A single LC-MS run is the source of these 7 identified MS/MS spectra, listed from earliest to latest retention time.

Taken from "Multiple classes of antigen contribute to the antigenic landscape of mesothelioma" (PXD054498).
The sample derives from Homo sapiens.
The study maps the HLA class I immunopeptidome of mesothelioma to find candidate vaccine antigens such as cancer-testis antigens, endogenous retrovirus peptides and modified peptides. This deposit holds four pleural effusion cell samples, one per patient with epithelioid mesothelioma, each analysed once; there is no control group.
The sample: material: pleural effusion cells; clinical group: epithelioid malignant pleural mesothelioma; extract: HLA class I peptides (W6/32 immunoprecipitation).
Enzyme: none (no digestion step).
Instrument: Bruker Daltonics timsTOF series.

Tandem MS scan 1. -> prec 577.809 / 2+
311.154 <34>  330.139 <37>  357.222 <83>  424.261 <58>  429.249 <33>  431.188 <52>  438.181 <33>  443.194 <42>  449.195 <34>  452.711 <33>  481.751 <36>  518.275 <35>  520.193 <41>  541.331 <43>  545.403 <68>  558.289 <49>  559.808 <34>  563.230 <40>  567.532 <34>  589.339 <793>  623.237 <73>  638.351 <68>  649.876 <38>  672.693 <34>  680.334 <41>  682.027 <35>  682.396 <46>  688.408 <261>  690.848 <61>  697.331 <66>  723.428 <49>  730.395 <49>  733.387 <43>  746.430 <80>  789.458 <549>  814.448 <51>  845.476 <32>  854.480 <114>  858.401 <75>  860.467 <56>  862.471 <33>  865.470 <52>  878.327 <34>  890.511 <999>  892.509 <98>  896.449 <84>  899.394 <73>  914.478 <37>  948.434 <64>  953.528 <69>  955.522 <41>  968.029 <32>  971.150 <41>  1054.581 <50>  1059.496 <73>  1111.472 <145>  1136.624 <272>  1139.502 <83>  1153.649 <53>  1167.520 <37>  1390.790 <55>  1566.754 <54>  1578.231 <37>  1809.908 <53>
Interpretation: TYTTVPRVAF (90%)
Observed mass: 1153.603 Da
Residues the ladder does not order: T1-Y2, P6-F10
Peaks accounted for:
311.154 <34>[?]  330.139 <37>[?]  357.222 <83>[?]  424.261 <58>[internal PRVA]  429.249 <33>[?]  431.188 <52>[?]  438.181 <33>[?]  443.194 <42>[?]  449.195 <34>[b4-18]  452.711 <33>[?]  481.751 <36>[?]  518.275 <35>[y9-18^2]  520.193 <41>[?]  541.331 <43>[?]  545.403 <68>[?]  558.289 <49>[?]  559.808 <34>[?]  563.230 <40>[?]  567.532 <34>[?]  589.339 <793>[y5]  623.237 <73>[?]  638.351 <68>[?]  649.876 <38>[?]  672.693 <34>[?]  680.334 <41>[?]  682.027 <35>[?]  682.396 <46>[?]  688.408 <261>[y6]  690.848 <61>[?]  697.331 <66>[?]  723.428 <49>[?]  730.395 <49>[?]  733.387 <43>[?]  746.430 <80>[?]  789.458 <549>[y7]  814.448 <51>[?]  845.476 <32>[?]  854.480 <114>[?]  858.401 <75>[?]  860.467 <56>[?]  862.471 <33>[?]  865.470 <52>[?]  878.327 <34>[?]  890.511 <999>[y8]  892.509 <98>[?]  896.449 <84>[?]  899.394 <73>[?]  914.478 <37>[?]  948.434 <64>[?]  953.528 <69>[?]  955.522 <41>[?]  968.029 <32>[?]  971.150 <41>[?]  1054.581 <50>[?]  1059.496 <73>[?]  1111.472 <145>[?]  1136.624 <272>[?]  1139.502 <83>[?]  1153.649 <53>[?]  1167.520 <37>[?]  1390.790 <55>[?]  1566.754 <54>[?]  1578.231 <37>[?]  1809.908 <53>[?]

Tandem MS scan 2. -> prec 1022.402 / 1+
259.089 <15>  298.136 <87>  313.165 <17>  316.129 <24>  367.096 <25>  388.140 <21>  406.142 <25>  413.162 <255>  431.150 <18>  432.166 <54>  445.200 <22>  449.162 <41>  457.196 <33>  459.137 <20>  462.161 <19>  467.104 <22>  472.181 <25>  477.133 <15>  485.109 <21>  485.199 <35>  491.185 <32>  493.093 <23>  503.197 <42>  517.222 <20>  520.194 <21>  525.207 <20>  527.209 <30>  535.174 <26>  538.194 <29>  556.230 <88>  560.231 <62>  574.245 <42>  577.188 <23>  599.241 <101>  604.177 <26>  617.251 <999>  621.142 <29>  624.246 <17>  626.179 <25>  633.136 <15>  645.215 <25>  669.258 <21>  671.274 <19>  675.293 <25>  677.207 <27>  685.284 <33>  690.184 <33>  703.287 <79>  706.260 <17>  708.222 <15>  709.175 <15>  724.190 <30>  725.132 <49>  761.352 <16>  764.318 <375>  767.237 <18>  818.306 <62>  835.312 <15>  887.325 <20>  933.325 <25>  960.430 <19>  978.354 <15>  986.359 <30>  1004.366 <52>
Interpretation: EEFPAEDW (99%)
Observed mass: 1021.395 Da
Residues the ladder does not order: none
Peaks accounted for:
259.089 <15>[b2]  298.136 <87>[internal PAE]  313.165 <17>[?]  316.129 <24>[?]  367.096 <25>[?]  388.140 <21>[?]  406.142 <25>[?]  413.162 <255>[internal PAED]  431.150 <18>[y3-18]  432.166 <54>[?]  445.200 <22>[internal EFPA]  449.162 <41>[y3]  457.196 <33>[?]  459.137 <20>[?]  462.161 <19>[?]  467.104 <22>[?]  472.181 <25>[?]  477.133 <15>[?]  485.109 <21>[?]  485.199 <35>[b4-18]  491.185 <32>[?]  493.093 <23>[?]  503.197 <42>[?]  517.222 <20>[?]  520.194 <21>[y4]  525.207 <20>[?]  527.209 <30>[?]  535.174 <26>[?]  538.194 <29>[?]  556.230 <88>[b5-18]  560.231 <62>[?]  574.245 <42>[b5]  577.188 <23>[?]  599.241 <101>[y5-18]  604.177 <26>[?]  617.251 <999>[y5]  621.142 <29>[?]  624.246 <17>[?]  626.179 <25>[?]  633.136 <15>[?]  645.215 <25>[?]  669.258 <21>[?]  671.274 <19>[?]  675.293 <25>[a6]  677.207 <27>[?]  685.284 <33>[?]  690.184 <33>[?]  703.287 <79>[b6]  706.260 <17>[?]  708.222 <15>[?]  709.175 <15>[?]  724.190 <30>[?]  725.132 <49>[?]  761.352 <16>[?]  764.318 <375>[y6]  767.237 <18>[?]  818.306 <62>[b7]  835.312 <15>[?]  887.325 <20>[?]  933.325 <25>[?]  960.430 <19>[?]  978.354 <15>[?]  986.359 <30>[?]  1004.366 <52>[?]

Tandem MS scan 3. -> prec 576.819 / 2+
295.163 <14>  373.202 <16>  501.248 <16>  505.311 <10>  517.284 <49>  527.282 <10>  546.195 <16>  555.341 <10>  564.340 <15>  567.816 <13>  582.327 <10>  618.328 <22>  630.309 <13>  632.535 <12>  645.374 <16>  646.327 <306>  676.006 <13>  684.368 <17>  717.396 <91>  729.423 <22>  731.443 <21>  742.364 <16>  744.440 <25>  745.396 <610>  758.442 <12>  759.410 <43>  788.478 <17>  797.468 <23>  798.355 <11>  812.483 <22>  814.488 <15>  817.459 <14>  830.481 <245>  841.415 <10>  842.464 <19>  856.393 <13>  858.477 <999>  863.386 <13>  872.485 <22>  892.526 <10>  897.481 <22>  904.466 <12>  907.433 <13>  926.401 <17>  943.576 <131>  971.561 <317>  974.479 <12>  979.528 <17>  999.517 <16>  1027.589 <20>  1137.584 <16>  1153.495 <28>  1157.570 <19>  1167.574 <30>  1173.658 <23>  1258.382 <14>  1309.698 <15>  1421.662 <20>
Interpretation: FRNVEVLIY (99%)
Observed mass: 1151.623 Da
Residues the ladder does not order: F1-V4
Peaks accounted for:
295.163 <14>[y2]  373.202 <16>[b6^2]  501.248 <16>[?]  505.311 <10>[?]  517.284 <49>[b4]  527.282 <10>[?]  546.195 <16>[?]  555.341 <10>[?]  564.340 <15>[?]  567.816 <13>[prec-18^2]  582.327 <10>[?]  618.328 <22>[a5]  630.309 <13>[?]  632.535 <12>[?]  645.374 <16>[?]  646.327 <306>[b5]  676.006 <13>[?]  684.368 <17>[?]  717.396 <91>[a6]  729.423 <22>[?]  731.443 <21>[?]  742.364 <16>[?]  744.440 <25>[?]  745.396 <610>[b6]  758.442 <12>[?]  759.410 <43>[?]  788.478 <17>[?]  797.468 <23>[?]  798.355 <11>[?]  812.483 <22>[?]  814.488 <15>[?]  817.459 <14>[?]  830.481 <245>[a7]  841.415 <10>[?]  842.464 <19>[?]  856.393 <13>[?]  858.477 <999>[b7]  863.386 <13>[?]  872.485 <22>[?]  892.526 <10>[?]  897.481 <22>[?]  904.466 <12>[?]  907.433 <13>[?]  926.401 <17>[?]  943.576 <131>[a8]  971.561 <317>[b8]  974.479 <12>[?]  979.528 <17>[?]  999.517 <16>[?]  1027.589 <20>[?]  1137.584 <16>[?]  1153.495 <28>[?]  1157.570 <19>[?]  1167.574 <30>[?]  1173.658 <23>[?]  1258.382 <14>[?]  1309.698 <15>[?]  1421.662 <20>[?]

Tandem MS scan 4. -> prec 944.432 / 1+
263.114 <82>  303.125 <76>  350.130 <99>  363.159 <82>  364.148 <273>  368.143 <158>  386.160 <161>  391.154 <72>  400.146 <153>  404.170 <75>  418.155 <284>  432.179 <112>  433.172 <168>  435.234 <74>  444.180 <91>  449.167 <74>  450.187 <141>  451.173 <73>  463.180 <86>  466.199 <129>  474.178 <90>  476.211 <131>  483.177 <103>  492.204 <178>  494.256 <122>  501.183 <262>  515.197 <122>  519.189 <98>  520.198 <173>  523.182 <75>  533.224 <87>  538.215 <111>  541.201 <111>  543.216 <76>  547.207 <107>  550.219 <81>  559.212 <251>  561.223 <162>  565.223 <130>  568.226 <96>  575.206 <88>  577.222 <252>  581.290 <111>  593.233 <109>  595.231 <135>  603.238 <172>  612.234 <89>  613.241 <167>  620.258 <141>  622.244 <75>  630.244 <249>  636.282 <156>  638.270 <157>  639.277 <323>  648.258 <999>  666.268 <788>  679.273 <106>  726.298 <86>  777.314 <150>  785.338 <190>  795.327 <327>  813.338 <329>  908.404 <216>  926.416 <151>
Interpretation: TFDSSGAFL (99%)
Observed mass: 943.425 Da
Residues the ladder does not order: T1-D3
Peaks accounted for:
263.114 <82>[?]  303.125 <76>[internal SSGA]  350.130 <99>[internal FDS]  363.159 <82>[internal SGAF]  364.148 <273>[b3]  368.143 <158>[?]  386.160 <161>[?]  391.154 <72>[?]  400.146 <153>[?]  404.170 <75>[?]  418.155 <284>[?]  432.179 <112>[?]  433.172 <168>[b4-18]  435.234 <74>[?]  444.180 <91>[?]  449.167 <74>[?]  450.187 <141>[?]  451.173 <73>[b4]  463.180 <86>[?]  466.199 <129>[?]  474.178 <90>[?]  476.211 <131>[?]  483.177 <103>[?]  492.204 <178>[?]  494.256 <122>[y5]  501.183 <262>[?]  515.197 <122>[?]  519.189 <98>[?]  520.198 <173>[b5-18]  523.182 <75>[?]  533.224 <87>[?]  538.215 <111>[b5]  541.201 <111>[?]  543.216 <76>[?]  547.207 <107>[?]  550.219 <81>[?]  559.212 <251>[?]  561.223 <162>[?]  565.223 <130>[?]  568.226 <96>[?]  575.206 <88>[?]  577.222 <252>[b6-18]  581.290 <111>[y6]  593.233 <109>[?]  595.231 <135>[b6]  603.238 <172>[?]  612.234 <89>[?]  613.241 <167>[?]  620.258 <141>[?]  622.244 <75>[?]  630.244 <249>[?]  636.282 <156>[?]  638.270 <157>[a7]  639.277 <323>[?]  648.258 <999>[b7-18]  666.268 <788>[b7]  679.273 <106>[?]  726.298 <86>[?]  777.314 <150>[?]  785.338 <190>[a8]  795.327 <327>[b8-18]  813.338 <329>[b8]  908.404 <216>[?]  926.416 <151>[prec-18]

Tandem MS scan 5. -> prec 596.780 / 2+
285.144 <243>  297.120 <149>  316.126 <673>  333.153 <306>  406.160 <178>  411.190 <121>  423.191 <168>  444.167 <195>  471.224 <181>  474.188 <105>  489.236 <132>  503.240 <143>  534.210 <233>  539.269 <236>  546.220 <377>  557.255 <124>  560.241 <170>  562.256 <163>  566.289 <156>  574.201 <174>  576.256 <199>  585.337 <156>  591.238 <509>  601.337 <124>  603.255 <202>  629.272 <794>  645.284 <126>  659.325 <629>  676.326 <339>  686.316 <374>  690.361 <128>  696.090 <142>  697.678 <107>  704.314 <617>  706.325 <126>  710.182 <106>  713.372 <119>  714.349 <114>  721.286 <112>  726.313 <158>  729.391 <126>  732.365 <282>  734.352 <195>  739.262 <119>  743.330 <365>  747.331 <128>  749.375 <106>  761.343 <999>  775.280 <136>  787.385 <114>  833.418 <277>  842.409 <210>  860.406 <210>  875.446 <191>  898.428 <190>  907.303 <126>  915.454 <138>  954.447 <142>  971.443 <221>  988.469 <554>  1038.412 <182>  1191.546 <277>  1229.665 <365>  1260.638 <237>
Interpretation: FEEQGIGVQW (99%)
Observed mass: 1191.545 Da
Residues the ladder does not order: F1-E3
Peaks accounted for:
285.144 <243>[?]  297.120 <149>[?]  316.126 <673>[y2-17]  333.153 <306>[y2]  406.160 <178>[b3]  411.190 <121>[?]  423.191 <168>[?]  444.167 <195>[internal EEQG]  471.224 <181>[y4-18]  474.188 <105>[?]  489.236 <132>[y4]  503.240 <143>[?]  534.210 <233>[b4]  539.269 <236>[?]  546.220 <377>[?]  557.255 <124>[?]  560.241 <170>[?]  562.256 <163>[?]  566.289 <156>[?]  574.201 <174>[b5-17]  576.256 <199>[?]  585.337 <156>[?]  591.238 <509>[b5]  601.337 <124>[?]  603.255 <202>[?]  629.272 <794>[?]  645.284 <126>[?]  659.325 <629>[y6]  676.326 <339>[a6]  686.316 <374>[b6-18]  690.361 <128>[?]  696.090 <142>[?]  697.678 <107>[?]  704.314 <617>[b6]  706.325 <126>[?]  710.182 <106>[?]  713.372 <119>[?]  714.349 <114>[?]  721.286 <112>[?]  726.313 <158>[?]  729.391 <126>[?]  732.365 <282>[?]  734.352 <195>[?]  739.262 <119>[?]  743.330 <365>[b7-18]  747.331 <128>[?]  749.375 <106>[?]  761.343 <999>[b7]  775.280 <136>[?]  787.385 <114>[y7]  833.418 <277>[?]  842.409 <210>[b8-18]  860.406 <210>[b8]  875.446 <191>[?]  898.428 <190>[y8-18]  907.303 <126>[?]  915.454 <138>[?]  954.447 <142>[?]  971.443 <221>[b9-17]  988.469 <554>[b9]  1038.412 <182>[?]  1191.546 <277>[?]  1229.665 <365>[?]  1260.638 <237>[?]

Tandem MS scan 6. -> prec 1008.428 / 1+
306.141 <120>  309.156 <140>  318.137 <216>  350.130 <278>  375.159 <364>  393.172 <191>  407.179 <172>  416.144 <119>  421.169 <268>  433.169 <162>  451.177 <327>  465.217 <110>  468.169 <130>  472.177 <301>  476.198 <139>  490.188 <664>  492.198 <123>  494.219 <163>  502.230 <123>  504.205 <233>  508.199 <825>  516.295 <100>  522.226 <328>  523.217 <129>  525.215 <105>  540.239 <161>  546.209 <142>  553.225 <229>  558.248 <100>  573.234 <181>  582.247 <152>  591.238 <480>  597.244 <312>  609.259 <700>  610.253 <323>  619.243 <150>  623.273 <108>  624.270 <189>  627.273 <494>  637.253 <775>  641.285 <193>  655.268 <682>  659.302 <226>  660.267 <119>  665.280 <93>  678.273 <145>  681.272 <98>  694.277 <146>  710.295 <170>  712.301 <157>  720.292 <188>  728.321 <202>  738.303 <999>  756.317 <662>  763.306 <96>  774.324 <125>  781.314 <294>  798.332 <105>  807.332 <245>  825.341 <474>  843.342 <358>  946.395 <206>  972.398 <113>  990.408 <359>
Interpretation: SFDTGFTSF (99%)
Observed mass: 1007.421 Da
Residues the ladder does not order: S1-F2
Peaks accounted for:
306.141 <120>[internal TGF]  309.156 <140>[?]  318.137 <216>[?]  350.130 <278>[b3]  375.159 <364>[?]  393.172 <191>[internal GFTS]  407.179 <172>[?]  416.144 <119>[?]  421.169 <268>[internal FDTG]  433.169 <162>[b4-18]  451.177 <327>[b4]  465.217 <110>[?]  468.169 <130>[?]  472.177 <301>[?]  476.198 <139>[?]  490.188 <664>[b5-18]  492.198 <123>[?]  494.219 <163>[?]  502.230 <123>[?]  504.205 <233>[?]  508.199 <825>[b5]  516.295 <100>[?]  522.226 <328>[?]  523.217 <129>[?]  525.215 <105>[?]  540.239 <161>[y5-18]  546.209 <142>[?]  553.225 <229>[?]  558.248 <100>[y5]  573.234 <181>[?]  582.247 <152>[?]  591.238 <480>[?]  597.244 <312>[?]  609.259 <700>[?]  610.253 <323>[?]  619.243 <150>[?]  623.273 <108>[?]  624.270 <189>[?]  627.273 <494>[a6]  637.253 <775>[b6-18]  641.285 <193>[y6-18]  655.268 <682>[b6]  659.302 <226>[y6]  660.267 <119>[?]  665.280 <93>[?]  678.273 <145>[?]  681.272 <98>[?]  694.277 <146>[?]  710.295 <170>[?]  712.301 <157>[?]  720.292 <188>[?]  728.321 <202>[a7]  738.303 <999>[b7-18]  756.317 <662>[b7]  763.306 <96>[?]  774.324 <125>[y7]  781.314 <294>[?]  798.332 <105>[?]  807.332 <245>[?]  825.341 <474>[b8-18]  843.342 <358>[b8]  946.395 <206>[?]  972.398 <113>[?]  990.408 <359>[prec-18]

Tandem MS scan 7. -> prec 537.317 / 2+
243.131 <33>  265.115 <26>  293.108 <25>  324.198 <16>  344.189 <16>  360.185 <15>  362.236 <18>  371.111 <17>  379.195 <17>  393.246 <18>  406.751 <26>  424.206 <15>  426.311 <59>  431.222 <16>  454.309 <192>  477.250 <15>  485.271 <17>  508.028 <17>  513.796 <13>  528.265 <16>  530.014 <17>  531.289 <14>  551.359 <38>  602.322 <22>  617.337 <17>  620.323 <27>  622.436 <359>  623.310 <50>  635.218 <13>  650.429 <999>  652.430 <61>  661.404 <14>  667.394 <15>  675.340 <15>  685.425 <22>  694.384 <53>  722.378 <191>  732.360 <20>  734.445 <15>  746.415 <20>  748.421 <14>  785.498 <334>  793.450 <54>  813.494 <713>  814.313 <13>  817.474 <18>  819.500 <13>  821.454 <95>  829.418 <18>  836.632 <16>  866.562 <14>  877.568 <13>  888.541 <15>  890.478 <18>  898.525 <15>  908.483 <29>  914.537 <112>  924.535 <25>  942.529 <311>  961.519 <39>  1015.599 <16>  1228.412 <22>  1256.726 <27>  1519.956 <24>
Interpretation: ARLLPVYEL (99%)
Observed mass: 1072.619 Da
Residues the ladder does not order: A1-L4
Peaks accounted for:
243.131 <33>[y2-18]  265.115 <26>[internal YE-28]  293.108 <25>[internal YE]  324.198 <16>[b3-17]  344.189 <16>[?]  360.185 <15>[internal PVY]  362.236 <18>[?]  371.111 <17>[?]  379.195 <17>[?]  393.246 <18>[?]  406.751 <26>[?]  424.206 <15>[y3]  426.311 <59>[a4]  431.222 <16>[?]  454.309 <192>[b4]  477.250 <15>[?]  485.271 <17>[?]  508.028 <17>[?]  513.796 <13>[?]  528.265 <16>[?]  530.014 <17>[?]  531.289 <14>[?]  551.359 <38>[b5]  602.322 <22>[y5-18]  617.337 <17>[?]  620.323 <27>[y5]  622.436 <359>[a6]  623.310 <50>[?]  635.218 <13>[?]  650.429 <999>[b6]  652.430 <61>[?]  661.404 <14>[?]  667.394 <15>[?]  675.340 <15>[?]  685.425 <22>[?]  694.384 <53>[?]  722.378 <191>[?]  732.360 <20>[?]  734.445 <15>[?]  746.415 <20>[?]  748.421 <14>[?]  785.498 <334>[a7]  793.450 <54>[?]  813.494 <713>[b7]  814.313 <13>[?]  817.474 <18>[?]  819.500 <13>[?]  821.454 <95>[?]  829.418 <18>[?]  836.632 <16>[?]  866.562 <14>[?]  877.568 <13>[?]  888.541 <15>[?]  890.478 <18>[?]  898.525 <15>[?]  908.483 <29>[?]  914.537 <112>[a8]  924.535 <25>[b8-18]  942.529 <311>[b8]  961.519 <39>[?]  1015.599 <16>[?]  1228.412 <22>[?]  1256.726 <27>[?]  1519.956 <24>[?]
Probably mixed in: KYSPFVVSF/2 at m/z 537.28, with b3 379.195, b5 623.310, b6 722.378, b7 821.454, b8 908.483